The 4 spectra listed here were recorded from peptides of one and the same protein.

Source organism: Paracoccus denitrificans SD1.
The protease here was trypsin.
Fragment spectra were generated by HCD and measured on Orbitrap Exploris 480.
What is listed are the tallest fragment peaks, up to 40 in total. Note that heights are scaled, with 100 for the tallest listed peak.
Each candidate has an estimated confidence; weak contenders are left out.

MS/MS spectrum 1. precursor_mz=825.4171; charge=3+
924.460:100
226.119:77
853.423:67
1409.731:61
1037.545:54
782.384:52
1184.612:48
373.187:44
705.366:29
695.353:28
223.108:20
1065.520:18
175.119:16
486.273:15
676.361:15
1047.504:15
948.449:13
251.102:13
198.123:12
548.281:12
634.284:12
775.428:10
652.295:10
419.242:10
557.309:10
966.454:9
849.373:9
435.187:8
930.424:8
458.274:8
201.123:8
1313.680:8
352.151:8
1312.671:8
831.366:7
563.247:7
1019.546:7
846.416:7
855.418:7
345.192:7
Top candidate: SYTTQAQSVVPQFLAASFEMLR
Reliability: 99%
Assignments: y(1) 175.119 | y(3) 419.242 | y(4) 548.281 | y(5) 695.353 | y(6) 782.384 | y(7) 853.423 | y(8) 924.460 | y(9) 1037.545 | y(10) 1184.612 | y(11) 1312.671 | y(12) 1409.731 | y(12)^2 705.366 | b(2) 251.102 | b(3) 352.151 | b(6) 652.295 | b(9) 966.454 | b(10) 1065.520 | b(4)-H2O 435.187 | b(5)-H2O 563.247 | b(6)-H2O 634.284 | b(8)-H2O 849.373 | b(9)-H2O 948.449 | b(10)-H2O 1047.504 | a(2) 223.108 | int PQ-CO 198.123 | int PQ 226.119 | int PQF 373.187 | int PQFL 486.273 | int PQFLA 557.309 | y(11)+i 1313.680

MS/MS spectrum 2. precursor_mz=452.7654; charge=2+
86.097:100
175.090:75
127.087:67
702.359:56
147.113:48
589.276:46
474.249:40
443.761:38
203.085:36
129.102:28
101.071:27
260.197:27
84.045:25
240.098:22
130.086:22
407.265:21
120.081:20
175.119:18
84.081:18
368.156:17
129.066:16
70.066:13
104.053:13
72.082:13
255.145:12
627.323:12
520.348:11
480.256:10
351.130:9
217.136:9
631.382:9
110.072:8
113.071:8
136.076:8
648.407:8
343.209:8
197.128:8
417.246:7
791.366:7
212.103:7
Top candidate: QQQLFLK
Reliability: 99%
Assignments: y(1) 147.113 | y(2) 260.197 | y(3) 407.265 | y(4) 520.348 | y(5) 648.407 | y(1)-H2O 129.102 | y(1)-NH3 130.086 | y(5)-NH3 631.382 | b(2)-NH3 240.098 | b(3)-NH3 368.156 | b(4)-H2O 480.256 | b(5)-H2O 627.323 | a(1) 101.071 | prec-H2O^2 443.761 | Q-NH3 immonium 84.045 | K-NH3 immonium 84.081 | L/I immonium 86.097 | F immonium 120.081

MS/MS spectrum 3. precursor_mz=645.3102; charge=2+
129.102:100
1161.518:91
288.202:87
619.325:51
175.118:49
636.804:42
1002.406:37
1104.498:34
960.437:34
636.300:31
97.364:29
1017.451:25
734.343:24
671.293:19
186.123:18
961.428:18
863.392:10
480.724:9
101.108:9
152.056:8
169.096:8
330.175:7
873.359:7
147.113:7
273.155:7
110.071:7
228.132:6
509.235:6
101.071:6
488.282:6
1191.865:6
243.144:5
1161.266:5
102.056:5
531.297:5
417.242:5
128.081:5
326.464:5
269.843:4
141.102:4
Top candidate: KGSGPEDMAEIR
Reliability: 99%
Assignments: y(1) 175.118 | y(2) 288.202 | y(3) 417.242 | y(4) 488.282 | y(5) 619.325 | y(6) 734.343 | y(7) 863.392 | y(8) 960.437 | y(8)^2 480.724 | y(9) 1017.451 | y(9)^2 509.235 | y(10) 1104.498 | y(11) 1161.518 | b(2) 186.123 | b(3) 273.155 | b(4) 330.175 | b(7) 671.293 | b(10) 1002.406 | b(2)-NH3 169.096 | a(1) 101.108 | prec-H2O^2 636.300 | prec-NH3^2 636.804 | E immonium 102.056

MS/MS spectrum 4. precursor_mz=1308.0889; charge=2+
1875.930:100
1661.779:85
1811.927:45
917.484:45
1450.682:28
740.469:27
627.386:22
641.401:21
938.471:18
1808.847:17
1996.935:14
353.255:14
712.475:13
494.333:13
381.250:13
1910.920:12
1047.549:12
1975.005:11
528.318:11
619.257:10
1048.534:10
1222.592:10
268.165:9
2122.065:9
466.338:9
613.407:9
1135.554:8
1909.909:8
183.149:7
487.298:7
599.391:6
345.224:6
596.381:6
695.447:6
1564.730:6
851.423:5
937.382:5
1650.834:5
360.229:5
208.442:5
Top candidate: MMENLSTFPNPMSSMPGFEALQR
Reliability: 99%
Assignments: y(4) 487.298 | y(8) 917.484 | y(9) 1048.534 | y(10) 1135.554 | y(11) 1222.592 | y(13) 1450.682 | y(14) 1564.730 | y(15) 1661.779 | y(16) 1808.847 | y(17) 1909.909 | y(18) 1996.935 | b(5) 619.257 | b(8)-NH3 937.382 | y(17)+i 1910.920
Probable second peptide in the scan: LGPILFVPGANTLM[Oxidation]QPVYVEDVAR/2 at m/z 1308.20, with b(3) 268.165 | y(3) 345.224 | b(4) 381.250 | b(5) 494.333 | b(6) 641.401 | b(7) 740.469 | y(7) 851.423 | y(9) 1047.549 | y(17) 1875.930 | y(18) 1975.005 | y(19) 2122.065

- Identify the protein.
  Polyhydroxyalkonate synthesis repressor, PhaR (Pden_0960, A1B0M7).

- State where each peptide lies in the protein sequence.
  SYTTQAQSVVPQFLAASFEMLR (86-107), MMENLSTFPNPMSSMPGFEALQR (113-135), QQQLFLK (136-142), KGSGPEDMAEIR (171-182).

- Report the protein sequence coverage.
  33% of the protein: 64 of 195 residues.